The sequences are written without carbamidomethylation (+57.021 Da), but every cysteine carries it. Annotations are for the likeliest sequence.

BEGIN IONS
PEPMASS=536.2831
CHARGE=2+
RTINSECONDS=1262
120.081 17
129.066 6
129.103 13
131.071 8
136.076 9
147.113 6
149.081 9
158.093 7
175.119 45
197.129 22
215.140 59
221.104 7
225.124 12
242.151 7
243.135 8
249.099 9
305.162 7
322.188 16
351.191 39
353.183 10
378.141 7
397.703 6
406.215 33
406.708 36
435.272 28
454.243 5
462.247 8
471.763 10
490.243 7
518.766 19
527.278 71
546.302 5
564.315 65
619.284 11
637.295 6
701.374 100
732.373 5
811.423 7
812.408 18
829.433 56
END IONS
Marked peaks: 175.119 y1 | 322.188 y2 | 435.272 y3 | 564.315 y4 | 701.374 y5 | 351.191 y5(2+) | 829.433 y6 | 471.763 y7(2+) | 243.135 b2 | 637.295 b5 | 158.093 y1-NH3 | 305.162 y2-NH3 | 546.302 y4-H2O | 811.423 y6-H2O | 812.408 y6-NH3 | 406.215 y6-H2O(2+) | 406.708 y6-NH3(2+) | 225.124 b2-H2O | 353.183 b3-H2O | 490.243 b4-H2O | 619.284 b5-H2O | 732.373 b6-H2O | 215.140 a2 | 527.278 parent-H2O(2+) | 242.151 int(LQ) | 120.081 F immonium
Leading candidate: ELQHELFR (confident, 99%)
Modified residues: none
Mass error: +0.7 ppm
Cleavages seen: 7 of 7
Taxon: Homo sapiens
Precursor neutral mass: 1070.552 Da

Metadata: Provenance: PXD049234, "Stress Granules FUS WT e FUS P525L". Sample: Homo sapiens. Sample conditions: material: stress granule immunoprecipitate; genotype: FUS P525L; treatment: anti-GFP pull-down (GFP-G3BP1); stress: sodium arsenite 0.5 mM. The protein sample was treated with trypsin for digestion. Spectra from Orbitrap Exploris 480, fragmentation method HCD.